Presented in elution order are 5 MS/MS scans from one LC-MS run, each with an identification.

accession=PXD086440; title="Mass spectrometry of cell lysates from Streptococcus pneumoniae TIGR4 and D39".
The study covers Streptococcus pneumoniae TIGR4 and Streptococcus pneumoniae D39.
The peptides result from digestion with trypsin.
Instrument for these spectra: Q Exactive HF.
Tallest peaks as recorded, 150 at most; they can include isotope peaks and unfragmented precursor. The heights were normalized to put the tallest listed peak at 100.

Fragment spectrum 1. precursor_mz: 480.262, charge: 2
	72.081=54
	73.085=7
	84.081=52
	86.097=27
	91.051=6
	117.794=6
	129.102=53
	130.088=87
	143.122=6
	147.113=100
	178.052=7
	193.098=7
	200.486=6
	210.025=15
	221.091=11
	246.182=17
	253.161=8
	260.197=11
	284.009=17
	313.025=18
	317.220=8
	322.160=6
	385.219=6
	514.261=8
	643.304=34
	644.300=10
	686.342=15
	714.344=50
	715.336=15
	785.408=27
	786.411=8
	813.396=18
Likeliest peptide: LRDEEAVK (confidence 99%)
Modified residues: none | Taxon: Streptococcus pneumoniae
Labelled peaks:
147.113: y1
130.088: y1-17
72.081: imm. V
129.102: y1-18
84.081: imm. K-17
714.344: b6
643.304: b5
86.097: imm. L/I
813.396: b7
246.182: y2
686.342: a6
514.261: b4
253.161: b2-17
317.220: y3
73.085: imm. V M+1
322.160: b5(2+)
385.219: b3

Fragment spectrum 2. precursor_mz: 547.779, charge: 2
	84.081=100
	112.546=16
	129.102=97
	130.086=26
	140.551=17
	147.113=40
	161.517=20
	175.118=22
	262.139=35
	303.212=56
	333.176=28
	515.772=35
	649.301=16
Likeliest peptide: KASM[Oxidation]QSIADK (confidence 90%)
Modified residues: oxidation on M4 | Taxon: Streptococcus pneumoniae
Labelled peaks:
84.081: imm. K-17
129.102: y1-18
147.113: y1
262.139: y2
333.176: y3
130.086: y1-17
649.301: b6

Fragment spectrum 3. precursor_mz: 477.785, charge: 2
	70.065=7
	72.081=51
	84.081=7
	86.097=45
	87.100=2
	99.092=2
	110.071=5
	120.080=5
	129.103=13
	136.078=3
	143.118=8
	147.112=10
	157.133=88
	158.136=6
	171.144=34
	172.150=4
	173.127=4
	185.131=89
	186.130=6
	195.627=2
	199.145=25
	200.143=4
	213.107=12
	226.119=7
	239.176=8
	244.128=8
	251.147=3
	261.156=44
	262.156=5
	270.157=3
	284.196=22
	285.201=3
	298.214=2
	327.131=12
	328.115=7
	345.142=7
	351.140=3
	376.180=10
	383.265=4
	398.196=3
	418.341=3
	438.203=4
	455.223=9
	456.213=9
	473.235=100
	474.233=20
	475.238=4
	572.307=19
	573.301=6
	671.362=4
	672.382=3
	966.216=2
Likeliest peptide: ALVVVPDNK (confidence 99%)
Modified residues: none | Taxon: Streptococcus pneumoniae
Labelled peaks:
473.235: y4
185.131: b2
157.133: a2
72.081: imm. V
86.097: imm. L/I
261.156: y2
199.145: internal VV
284.196: b3
572.307: y5
129.103: y1-18
327.131: internal PDN
147.112: y1
376.180: y3
456.213: y4-17
455.223: y4-18
244.128: y2-17
84.081: imm. K-17
70.065: imm. P
158.136: a2 M+1
671.362: y6
383.265: b4
285.201: b3 M+1
298.214: internal VVV
87.100: imm. L/I M+1

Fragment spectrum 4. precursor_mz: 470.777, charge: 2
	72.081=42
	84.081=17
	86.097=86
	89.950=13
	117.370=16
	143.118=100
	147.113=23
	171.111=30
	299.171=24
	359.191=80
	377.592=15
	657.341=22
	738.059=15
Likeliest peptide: AVIGQLPDK (confidence 90%)
Modified residues: none | Taxon: Streptococcus pneumoniae
Labelled peaks:
143.118: a2
86.097: imm. L/I
359.191: y3
72.081: imm. V
171.111: b2
299.171: internal IGQ
147.113: y1
84.081: imm. K-17

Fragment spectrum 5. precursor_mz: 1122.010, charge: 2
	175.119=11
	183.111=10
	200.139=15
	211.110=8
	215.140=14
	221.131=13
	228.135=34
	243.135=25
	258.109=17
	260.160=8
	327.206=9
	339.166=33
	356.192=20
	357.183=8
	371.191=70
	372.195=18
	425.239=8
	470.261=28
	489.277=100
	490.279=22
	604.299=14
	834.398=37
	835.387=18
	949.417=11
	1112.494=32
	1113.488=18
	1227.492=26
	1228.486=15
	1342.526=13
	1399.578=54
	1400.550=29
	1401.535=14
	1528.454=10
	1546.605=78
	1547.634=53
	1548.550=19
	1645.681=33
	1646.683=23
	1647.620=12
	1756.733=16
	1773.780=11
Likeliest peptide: LEQVQVFGDDYDTEDGTGVR (confidence 99%)
Modified residues: none | Taxon: Streptococcus pneumoniae
Labelled peaks:
489.277: y5
1546.605: y14
371.191: b3
1399.578: y13
834.398: y8
228.135: internal QV
1645.681: y15
1112.494: y10
470.261: b4
1227.492: y11
243.135: b2
1646.683: y15 M+1
490.279: y5 M+1
356.192: internal QVQ
1113.488: y10 M+1
372.195: b3 M+1
258.109: internal EQ
1756.733: y16-17
1228.486: y11 M+1
200.139: internal QV-28
604.299: y6
215.140: a2
1342.526: y12
175.119: y1
1773.780: y16
949.417: y9